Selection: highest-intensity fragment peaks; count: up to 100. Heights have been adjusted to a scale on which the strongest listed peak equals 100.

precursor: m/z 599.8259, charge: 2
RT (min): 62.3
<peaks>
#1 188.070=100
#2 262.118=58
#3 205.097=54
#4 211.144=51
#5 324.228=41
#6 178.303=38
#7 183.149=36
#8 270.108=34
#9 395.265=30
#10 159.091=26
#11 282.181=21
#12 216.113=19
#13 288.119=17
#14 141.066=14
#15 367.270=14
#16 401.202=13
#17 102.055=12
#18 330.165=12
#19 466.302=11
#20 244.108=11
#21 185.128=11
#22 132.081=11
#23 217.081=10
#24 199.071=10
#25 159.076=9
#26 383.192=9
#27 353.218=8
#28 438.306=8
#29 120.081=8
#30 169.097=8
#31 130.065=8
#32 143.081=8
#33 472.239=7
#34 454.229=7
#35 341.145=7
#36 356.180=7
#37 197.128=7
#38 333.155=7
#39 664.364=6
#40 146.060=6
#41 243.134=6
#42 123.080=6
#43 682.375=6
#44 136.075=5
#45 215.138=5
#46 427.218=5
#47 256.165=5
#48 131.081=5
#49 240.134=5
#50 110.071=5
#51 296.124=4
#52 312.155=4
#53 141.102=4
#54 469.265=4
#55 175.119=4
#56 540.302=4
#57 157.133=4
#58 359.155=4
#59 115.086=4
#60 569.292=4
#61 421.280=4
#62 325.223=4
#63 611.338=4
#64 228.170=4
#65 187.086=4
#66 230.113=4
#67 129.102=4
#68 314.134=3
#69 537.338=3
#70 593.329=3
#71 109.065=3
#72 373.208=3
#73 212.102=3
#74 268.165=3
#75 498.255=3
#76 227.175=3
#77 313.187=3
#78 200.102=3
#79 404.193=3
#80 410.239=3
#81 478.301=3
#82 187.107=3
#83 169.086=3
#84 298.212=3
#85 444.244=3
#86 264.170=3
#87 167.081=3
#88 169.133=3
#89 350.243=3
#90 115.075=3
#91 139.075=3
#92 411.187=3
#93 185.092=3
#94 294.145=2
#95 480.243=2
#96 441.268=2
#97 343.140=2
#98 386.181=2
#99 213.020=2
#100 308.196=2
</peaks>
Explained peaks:
205.097,y1+ +W
262.118,y2+ +G
333.155,y3+ +A
404.193,y4+ +A
159.076,b2+ +AS
288.119,b3+ +E
401.202,b4+ +L
472.239,b5+ +A
569.292,b6+ +P
682.375,b7+ +L
187.086,y1-H2O+
244.108,y2-H2O+
386.181,y4-H2O+
141.066,b2-H2O+
270.108,b3-H2O+
383.192,b4-H2O+
454.229,b5-H2O+
664.364,b7-H2O+
131.081,a2+
373.208,a4+
444.244,a5+
200.102,internal-AAG
256.165,internal-LAA
282.181,internal-LAP
298.212,internal-LLA
312.155,internal-SEL-H2O
313.187,internal-LAAG
324.228,internal-PLL
330.165,internal-SEL
395.265,internal-LAPL
466.302,internal-PLLAA
102.055,Imm-E
159.091,Imm-W
Best candidate: ASELAPLLAAGW (confident)
Modifications: none
Chemical formula: C56H87N13O16
Theoretical neutral mass: 1197.6394 Da
Intensity explained: 45%
Cleavages seen: 10 of 11
Protein: 4a-hydroxytetrahydrobiopterin dehydratase (O3P69_014874, A0AAW0TY68)
Location: 9-20
Taxon: Scylla paramamosain
Observed mass: 1197.637 Da
Stretches of unproven order: A1-S2

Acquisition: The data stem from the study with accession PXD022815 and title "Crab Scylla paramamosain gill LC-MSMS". This one is from Scylla paramamosain. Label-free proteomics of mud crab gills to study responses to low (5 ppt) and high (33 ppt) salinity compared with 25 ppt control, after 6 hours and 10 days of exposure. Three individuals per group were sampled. Digested with trypsin. Fragmentation was carried out by HCD, with Orbitrap Fusion Lumos as the instrument.